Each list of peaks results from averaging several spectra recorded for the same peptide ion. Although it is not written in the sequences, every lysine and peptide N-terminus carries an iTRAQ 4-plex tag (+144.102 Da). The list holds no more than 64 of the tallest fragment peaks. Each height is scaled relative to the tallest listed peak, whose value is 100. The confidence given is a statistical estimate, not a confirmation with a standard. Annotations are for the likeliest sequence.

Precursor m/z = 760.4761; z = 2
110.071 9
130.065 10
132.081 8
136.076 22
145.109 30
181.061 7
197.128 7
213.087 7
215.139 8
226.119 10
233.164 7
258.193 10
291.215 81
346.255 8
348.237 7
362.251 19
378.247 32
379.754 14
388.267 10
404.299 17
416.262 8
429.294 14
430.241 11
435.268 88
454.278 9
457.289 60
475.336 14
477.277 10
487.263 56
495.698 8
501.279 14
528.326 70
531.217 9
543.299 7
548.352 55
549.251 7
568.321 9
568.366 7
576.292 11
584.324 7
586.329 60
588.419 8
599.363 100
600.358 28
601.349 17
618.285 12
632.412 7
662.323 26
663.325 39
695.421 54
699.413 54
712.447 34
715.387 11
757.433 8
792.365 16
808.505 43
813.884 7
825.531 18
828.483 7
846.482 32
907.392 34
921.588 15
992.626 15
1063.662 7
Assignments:
* 291.215 = y1 +K
* 378.247 = y2 +S
* 435.268 = y3 +G
* 548.352 = y4 +I
* 695.421 = y5 +F
* 808.505 = y6 +L
* 921.588 = y7 +I
* 992.626 = y8 +A
* 1063.662 = y9 +A
* 258.193 = b1 +L
* 457.289 = b3 +AQ
* 528.326 = b4 +A
* 599.363 = b5 +A
* 712.447 = b6 +I
* 825.531 = b7 +L
* 429.294 = a3
* 145.109 = tag ion
* 600.358 = b5 13C
ID: LAQAAILFIGSK 99%
Modified residues: only the fixed ones | Chemical formula: C66[13C]6H122N16[15N]2O17 | Calculated monoisotopic mass: 1518.9377 Da | Matched intensity: 52% | Cleavages seen: 10 of 11 | Taxon: Plasmodium falciparum

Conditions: Material from Plasmodium falciparum was analysed. Fragmented by HCD.